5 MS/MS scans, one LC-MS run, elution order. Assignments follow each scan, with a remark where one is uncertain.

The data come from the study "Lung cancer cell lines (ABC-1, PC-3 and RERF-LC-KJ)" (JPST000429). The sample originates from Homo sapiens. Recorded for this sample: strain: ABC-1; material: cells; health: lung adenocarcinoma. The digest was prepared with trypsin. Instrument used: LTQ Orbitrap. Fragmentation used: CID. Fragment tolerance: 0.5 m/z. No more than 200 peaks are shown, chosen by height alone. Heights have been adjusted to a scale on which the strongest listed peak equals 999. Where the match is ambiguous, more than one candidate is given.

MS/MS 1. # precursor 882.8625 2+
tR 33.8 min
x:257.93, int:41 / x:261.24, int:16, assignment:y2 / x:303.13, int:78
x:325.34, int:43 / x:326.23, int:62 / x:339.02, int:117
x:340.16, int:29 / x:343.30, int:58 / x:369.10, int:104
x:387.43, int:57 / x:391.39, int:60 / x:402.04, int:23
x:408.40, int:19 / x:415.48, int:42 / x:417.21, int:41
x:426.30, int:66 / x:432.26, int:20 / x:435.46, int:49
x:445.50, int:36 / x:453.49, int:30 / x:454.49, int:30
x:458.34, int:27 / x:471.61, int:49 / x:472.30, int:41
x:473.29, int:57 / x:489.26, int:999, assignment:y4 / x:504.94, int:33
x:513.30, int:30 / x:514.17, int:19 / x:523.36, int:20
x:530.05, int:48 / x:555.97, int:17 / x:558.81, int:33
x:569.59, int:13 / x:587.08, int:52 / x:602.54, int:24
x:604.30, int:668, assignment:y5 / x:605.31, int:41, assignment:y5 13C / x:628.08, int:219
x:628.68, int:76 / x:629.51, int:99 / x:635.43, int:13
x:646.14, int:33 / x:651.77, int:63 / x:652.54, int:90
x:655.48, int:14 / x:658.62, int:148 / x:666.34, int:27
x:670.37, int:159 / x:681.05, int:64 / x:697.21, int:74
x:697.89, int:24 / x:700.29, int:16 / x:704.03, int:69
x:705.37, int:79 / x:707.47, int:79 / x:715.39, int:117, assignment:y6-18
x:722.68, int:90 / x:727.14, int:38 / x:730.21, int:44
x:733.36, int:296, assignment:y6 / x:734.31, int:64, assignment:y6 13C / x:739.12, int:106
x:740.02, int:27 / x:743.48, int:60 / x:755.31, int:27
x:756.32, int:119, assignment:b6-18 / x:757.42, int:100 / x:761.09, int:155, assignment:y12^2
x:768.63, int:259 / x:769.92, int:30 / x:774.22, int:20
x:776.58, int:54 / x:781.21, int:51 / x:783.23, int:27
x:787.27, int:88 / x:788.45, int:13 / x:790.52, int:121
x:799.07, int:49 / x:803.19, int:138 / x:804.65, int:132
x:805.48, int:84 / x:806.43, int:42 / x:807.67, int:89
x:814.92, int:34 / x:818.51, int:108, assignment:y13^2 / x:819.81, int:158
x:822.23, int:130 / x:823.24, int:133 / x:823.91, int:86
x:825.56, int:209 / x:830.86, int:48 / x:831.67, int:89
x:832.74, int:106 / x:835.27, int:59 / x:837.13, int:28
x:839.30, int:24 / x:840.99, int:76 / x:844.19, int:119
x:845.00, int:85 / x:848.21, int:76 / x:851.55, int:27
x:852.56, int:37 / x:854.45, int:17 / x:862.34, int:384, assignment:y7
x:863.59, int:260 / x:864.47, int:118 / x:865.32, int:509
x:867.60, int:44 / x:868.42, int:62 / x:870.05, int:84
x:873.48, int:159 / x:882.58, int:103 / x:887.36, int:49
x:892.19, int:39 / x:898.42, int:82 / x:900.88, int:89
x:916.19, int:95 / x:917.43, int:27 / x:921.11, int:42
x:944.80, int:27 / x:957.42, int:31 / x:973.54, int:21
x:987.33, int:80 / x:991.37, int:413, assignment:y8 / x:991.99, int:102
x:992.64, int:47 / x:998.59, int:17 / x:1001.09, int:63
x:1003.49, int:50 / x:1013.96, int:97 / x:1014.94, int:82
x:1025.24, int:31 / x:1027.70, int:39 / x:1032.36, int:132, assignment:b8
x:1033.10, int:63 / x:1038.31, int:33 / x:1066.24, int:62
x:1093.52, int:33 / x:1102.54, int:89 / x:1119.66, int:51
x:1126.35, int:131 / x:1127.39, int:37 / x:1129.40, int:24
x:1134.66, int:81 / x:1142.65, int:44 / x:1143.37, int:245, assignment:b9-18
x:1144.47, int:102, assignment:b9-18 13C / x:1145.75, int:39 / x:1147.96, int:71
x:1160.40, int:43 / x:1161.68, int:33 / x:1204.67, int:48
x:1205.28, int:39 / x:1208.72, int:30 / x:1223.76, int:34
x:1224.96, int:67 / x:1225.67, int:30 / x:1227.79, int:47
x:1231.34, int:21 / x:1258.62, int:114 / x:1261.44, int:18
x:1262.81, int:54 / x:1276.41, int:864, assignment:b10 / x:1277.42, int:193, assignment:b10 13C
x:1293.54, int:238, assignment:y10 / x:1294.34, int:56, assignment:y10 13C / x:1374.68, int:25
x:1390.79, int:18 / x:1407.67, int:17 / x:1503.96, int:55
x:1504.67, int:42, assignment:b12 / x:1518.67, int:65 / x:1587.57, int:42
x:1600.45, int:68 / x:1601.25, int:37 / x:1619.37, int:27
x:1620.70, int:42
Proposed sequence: EDLNC[+71.0371]QEEEDPMNK (probable, 90%)
Protein match: Eukaryotic translation initiation factor 3 subunit G (EIF3G, O75821) | Protein's organism: Homo sapiens

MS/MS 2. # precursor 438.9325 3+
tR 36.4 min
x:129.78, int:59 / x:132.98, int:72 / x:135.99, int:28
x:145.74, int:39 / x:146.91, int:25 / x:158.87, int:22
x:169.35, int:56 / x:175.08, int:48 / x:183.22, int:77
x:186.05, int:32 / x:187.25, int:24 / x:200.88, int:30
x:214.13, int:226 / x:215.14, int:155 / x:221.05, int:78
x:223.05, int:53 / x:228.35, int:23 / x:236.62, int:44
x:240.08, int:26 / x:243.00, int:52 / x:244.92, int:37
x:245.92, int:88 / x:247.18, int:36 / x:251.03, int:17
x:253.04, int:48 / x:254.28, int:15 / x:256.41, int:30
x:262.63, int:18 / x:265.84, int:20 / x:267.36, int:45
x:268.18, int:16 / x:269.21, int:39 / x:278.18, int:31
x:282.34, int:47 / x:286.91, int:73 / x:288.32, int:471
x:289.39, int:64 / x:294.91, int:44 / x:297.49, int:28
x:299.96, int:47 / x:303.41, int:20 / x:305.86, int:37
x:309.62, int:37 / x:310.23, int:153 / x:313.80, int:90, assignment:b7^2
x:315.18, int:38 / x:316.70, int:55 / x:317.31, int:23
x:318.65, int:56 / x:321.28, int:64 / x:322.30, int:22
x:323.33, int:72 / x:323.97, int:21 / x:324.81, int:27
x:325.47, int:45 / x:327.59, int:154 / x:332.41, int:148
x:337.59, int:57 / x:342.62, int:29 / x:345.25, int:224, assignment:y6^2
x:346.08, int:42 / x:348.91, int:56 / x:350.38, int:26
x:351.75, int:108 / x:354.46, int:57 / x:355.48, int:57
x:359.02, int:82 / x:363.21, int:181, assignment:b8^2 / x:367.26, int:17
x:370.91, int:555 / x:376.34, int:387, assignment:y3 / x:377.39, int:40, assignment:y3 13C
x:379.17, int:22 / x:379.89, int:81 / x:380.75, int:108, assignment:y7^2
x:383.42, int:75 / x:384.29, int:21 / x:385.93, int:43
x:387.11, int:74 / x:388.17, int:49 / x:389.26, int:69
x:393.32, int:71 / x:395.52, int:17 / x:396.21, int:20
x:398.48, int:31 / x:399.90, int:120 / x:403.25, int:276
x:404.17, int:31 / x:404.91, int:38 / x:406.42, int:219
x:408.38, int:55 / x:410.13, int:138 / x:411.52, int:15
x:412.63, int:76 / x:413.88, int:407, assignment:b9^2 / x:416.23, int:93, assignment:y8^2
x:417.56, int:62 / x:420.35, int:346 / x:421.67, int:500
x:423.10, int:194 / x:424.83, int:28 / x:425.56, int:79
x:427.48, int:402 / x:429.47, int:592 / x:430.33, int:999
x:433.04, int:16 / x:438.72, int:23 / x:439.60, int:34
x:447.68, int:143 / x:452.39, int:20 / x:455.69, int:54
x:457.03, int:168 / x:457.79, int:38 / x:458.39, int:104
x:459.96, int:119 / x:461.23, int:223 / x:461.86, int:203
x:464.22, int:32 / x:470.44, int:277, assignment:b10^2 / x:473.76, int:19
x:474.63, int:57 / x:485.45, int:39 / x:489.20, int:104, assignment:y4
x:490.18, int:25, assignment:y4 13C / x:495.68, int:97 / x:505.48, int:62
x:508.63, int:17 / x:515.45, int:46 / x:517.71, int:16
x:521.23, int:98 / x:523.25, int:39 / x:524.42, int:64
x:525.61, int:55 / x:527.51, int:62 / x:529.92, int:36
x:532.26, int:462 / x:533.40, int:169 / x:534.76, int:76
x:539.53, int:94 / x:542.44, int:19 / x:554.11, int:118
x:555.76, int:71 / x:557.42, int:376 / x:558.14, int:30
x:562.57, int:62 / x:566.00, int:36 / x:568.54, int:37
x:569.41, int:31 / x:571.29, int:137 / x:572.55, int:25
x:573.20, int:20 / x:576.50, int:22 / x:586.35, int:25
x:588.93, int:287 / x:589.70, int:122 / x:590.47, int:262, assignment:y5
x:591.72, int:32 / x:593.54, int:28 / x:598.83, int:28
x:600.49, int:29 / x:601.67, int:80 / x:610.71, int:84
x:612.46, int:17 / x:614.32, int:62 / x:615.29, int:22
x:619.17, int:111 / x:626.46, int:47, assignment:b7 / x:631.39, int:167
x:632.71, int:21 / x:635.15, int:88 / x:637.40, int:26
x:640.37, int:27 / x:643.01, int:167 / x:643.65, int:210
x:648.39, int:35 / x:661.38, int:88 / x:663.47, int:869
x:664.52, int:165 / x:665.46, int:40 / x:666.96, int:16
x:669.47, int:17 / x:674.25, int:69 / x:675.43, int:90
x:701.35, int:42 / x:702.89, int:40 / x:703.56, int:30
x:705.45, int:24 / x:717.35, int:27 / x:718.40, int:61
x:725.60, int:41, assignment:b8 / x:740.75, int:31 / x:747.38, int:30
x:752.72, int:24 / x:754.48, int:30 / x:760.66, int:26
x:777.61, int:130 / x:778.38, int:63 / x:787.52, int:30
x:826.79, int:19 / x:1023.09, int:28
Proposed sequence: EAGLLAAVTLTQK (possible, 55%); or SLDLLLAAAAATGK (unlikely, 10%); or anything else (unlikely, 35%)
The evidence is split between these peptides.

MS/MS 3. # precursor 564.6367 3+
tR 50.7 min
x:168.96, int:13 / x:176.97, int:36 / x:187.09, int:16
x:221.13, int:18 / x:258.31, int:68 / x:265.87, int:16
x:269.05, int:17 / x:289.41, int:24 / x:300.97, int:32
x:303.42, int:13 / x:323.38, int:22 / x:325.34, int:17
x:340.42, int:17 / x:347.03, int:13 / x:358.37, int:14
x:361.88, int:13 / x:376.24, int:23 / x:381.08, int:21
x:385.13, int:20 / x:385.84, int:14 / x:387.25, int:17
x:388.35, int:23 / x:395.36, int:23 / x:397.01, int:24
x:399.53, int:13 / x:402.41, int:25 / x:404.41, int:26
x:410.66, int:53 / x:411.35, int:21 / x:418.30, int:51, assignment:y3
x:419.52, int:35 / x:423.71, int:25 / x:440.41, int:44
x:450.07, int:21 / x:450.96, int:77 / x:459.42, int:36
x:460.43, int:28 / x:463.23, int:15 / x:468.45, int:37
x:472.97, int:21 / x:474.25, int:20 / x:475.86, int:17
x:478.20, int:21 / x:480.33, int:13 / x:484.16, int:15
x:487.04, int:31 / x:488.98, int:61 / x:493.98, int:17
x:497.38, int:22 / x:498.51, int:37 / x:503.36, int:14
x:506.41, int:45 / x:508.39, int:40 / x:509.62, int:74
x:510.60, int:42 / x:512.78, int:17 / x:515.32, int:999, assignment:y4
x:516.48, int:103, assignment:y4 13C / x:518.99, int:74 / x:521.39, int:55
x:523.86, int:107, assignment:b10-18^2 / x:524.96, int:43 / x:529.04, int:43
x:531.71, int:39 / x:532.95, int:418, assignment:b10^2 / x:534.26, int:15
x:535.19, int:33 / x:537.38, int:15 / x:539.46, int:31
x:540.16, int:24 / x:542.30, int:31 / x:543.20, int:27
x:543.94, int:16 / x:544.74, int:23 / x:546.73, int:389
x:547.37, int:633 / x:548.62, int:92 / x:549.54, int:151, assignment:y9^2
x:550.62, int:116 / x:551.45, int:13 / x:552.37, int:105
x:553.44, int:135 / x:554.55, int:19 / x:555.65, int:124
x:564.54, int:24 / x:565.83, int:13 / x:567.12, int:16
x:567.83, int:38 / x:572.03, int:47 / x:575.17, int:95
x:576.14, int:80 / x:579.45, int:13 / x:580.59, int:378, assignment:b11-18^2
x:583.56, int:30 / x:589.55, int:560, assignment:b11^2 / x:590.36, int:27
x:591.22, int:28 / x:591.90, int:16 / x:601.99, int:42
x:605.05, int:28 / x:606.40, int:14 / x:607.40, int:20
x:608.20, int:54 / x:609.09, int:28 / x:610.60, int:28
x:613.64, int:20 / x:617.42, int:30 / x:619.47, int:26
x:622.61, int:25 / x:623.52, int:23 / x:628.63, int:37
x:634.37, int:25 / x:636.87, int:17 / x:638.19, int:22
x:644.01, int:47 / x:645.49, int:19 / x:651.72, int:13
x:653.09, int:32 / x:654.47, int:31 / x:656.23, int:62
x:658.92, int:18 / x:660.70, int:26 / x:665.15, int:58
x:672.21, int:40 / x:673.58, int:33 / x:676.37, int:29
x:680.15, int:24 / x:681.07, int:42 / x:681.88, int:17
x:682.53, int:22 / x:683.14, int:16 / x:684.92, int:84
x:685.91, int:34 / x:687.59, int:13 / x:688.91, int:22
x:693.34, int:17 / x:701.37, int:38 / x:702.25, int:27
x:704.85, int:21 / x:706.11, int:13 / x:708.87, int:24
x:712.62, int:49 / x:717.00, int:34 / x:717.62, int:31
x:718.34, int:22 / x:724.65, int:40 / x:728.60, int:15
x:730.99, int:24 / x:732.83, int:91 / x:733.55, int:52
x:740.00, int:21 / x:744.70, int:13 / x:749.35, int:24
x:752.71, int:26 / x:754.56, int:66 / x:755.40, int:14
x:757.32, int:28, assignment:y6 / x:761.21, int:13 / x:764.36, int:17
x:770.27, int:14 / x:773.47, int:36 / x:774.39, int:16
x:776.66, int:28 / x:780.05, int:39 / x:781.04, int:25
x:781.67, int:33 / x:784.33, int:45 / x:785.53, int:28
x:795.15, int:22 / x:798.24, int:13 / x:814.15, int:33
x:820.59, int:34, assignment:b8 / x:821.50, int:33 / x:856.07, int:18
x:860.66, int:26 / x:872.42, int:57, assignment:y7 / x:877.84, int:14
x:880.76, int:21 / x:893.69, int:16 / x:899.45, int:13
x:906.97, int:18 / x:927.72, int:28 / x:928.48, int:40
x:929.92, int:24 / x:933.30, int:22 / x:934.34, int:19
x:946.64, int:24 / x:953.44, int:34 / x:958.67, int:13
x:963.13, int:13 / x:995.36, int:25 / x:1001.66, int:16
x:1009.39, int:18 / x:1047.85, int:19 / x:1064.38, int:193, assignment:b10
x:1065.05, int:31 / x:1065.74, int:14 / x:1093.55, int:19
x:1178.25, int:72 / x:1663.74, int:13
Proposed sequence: IATGHNIIDELPPC[+71.0371]K (probable, 90%)
Protein match: Synaptophysin-like protein 1 (SYPL1, Q16563) | Protein's organism: Homo sapiens

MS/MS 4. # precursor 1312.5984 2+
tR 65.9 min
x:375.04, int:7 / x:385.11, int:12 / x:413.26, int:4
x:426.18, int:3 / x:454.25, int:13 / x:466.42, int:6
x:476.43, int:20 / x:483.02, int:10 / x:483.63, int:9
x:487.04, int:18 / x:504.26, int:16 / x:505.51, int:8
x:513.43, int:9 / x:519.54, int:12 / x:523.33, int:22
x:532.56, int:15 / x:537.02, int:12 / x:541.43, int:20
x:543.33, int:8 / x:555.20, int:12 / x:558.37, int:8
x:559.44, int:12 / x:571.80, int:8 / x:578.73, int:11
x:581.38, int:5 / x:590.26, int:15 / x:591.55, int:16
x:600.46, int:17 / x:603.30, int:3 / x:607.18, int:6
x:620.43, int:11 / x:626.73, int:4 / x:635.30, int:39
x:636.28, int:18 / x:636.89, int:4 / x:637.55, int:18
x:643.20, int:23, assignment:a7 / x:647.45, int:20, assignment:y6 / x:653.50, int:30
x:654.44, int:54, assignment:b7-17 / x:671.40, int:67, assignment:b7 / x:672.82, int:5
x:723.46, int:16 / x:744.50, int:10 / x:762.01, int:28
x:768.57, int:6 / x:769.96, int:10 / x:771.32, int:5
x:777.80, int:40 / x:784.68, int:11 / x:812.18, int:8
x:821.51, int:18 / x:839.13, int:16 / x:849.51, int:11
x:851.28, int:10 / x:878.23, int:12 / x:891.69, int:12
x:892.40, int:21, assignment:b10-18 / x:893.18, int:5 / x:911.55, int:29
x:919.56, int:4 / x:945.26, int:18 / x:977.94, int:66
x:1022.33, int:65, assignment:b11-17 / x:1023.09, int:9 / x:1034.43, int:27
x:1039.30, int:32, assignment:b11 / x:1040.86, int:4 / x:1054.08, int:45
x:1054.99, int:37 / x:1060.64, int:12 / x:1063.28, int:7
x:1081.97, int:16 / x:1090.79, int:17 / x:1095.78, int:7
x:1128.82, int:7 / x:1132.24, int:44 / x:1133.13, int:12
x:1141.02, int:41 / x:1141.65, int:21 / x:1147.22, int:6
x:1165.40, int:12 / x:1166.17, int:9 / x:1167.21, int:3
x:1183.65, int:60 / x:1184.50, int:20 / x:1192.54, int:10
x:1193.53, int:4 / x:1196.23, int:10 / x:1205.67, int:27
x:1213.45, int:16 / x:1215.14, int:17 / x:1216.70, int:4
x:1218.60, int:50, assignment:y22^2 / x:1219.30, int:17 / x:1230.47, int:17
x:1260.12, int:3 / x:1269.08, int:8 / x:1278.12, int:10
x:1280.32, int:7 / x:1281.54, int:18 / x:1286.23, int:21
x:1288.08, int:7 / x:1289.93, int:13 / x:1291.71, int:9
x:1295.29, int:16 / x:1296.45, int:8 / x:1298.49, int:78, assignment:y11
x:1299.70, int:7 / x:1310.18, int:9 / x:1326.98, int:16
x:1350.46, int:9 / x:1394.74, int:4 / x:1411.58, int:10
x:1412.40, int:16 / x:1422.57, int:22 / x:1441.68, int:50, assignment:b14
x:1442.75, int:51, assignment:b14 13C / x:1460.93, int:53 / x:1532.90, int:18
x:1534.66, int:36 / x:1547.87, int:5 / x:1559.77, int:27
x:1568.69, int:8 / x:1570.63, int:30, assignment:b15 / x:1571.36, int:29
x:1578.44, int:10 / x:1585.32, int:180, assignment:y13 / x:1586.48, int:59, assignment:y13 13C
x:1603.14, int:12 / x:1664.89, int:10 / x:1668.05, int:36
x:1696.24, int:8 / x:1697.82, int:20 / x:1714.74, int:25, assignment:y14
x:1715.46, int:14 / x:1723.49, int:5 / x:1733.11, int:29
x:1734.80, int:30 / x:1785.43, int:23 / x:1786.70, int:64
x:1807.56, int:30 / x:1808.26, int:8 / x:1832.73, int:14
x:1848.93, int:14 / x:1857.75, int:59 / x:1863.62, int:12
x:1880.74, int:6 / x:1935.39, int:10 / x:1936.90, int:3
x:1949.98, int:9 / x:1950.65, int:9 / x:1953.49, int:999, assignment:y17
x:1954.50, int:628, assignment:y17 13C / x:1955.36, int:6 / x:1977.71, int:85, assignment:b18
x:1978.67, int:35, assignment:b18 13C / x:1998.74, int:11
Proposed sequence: STGVVNIPAAEC[+71.0371]LDEYEDDEAGQK (probable, 90%)
Protein match: PRKC apoptosis WT1 regulator protein (PAWR, Q96IZ0) | Protein's organism: Homo sapiens

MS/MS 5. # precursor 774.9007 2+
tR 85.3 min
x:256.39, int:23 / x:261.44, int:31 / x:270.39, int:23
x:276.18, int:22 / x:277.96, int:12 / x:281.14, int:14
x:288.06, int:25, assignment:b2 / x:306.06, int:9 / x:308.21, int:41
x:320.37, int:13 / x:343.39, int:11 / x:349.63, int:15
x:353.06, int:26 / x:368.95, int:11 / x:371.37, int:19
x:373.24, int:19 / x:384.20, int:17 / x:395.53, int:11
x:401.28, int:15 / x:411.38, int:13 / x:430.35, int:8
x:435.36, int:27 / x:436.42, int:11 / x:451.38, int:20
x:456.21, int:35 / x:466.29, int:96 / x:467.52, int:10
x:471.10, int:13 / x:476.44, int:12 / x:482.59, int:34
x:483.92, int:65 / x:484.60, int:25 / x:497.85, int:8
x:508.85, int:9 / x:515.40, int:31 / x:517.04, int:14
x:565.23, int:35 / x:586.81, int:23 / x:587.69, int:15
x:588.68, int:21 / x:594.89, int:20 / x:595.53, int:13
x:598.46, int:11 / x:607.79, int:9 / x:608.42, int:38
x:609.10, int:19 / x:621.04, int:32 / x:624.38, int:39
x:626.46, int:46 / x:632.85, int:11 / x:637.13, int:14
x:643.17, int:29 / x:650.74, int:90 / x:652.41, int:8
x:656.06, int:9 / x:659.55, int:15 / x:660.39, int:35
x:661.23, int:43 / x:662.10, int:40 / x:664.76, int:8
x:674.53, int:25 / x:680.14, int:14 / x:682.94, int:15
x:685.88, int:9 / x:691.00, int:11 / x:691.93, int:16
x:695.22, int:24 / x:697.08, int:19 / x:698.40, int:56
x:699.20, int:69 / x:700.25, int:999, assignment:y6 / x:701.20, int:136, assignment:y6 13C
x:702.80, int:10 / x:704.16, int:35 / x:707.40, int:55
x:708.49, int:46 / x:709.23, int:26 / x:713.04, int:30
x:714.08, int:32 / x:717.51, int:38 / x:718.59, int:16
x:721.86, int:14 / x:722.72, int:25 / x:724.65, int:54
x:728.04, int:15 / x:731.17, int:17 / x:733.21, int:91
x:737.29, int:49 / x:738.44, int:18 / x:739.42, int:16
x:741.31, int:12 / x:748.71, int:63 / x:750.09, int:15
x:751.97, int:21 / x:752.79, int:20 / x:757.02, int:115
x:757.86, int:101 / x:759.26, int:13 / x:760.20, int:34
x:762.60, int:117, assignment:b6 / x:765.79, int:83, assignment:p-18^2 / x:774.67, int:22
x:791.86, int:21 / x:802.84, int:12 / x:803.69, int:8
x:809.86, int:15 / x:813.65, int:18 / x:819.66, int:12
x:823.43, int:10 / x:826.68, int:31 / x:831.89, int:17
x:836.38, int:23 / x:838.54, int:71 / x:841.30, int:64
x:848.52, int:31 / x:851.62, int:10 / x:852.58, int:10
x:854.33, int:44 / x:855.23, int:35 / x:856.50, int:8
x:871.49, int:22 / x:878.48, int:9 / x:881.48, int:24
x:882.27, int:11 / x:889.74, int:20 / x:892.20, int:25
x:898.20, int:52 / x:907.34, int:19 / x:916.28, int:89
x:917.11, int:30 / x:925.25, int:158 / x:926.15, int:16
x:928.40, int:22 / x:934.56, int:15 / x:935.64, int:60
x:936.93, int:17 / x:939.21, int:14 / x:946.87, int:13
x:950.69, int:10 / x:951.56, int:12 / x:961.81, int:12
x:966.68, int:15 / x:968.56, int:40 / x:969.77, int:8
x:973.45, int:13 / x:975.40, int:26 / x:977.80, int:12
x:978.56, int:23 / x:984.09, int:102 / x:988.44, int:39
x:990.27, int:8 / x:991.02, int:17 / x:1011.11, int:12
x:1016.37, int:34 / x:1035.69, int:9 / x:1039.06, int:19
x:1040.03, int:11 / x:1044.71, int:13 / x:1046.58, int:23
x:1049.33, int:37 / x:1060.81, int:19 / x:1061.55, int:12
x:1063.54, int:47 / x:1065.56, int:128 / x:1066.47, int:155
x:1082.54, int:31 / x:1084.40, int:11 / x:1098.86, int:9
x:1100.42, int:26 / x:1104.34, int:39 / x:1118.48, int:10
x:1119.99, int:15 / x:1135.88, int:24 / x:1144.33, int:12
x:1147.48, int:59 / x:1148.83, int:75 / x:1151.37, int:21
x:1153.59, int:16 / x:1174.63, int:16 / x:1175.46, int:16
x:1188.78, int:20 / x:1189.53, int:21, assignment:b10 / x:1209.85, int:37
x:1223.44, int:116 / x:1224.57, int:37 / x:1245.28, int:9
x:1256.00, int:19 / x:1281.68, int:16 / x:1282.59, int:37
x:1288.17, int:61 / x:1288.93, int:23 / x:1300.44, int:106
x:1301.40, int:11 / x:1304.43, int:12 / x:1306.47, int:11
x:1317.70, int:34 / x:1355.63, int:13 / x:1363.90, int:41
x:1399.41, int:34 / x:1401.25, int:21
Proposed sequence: C[+71.0371]LIVDFSNPEVNK (possible, 45%); or anything else (possible, 55%)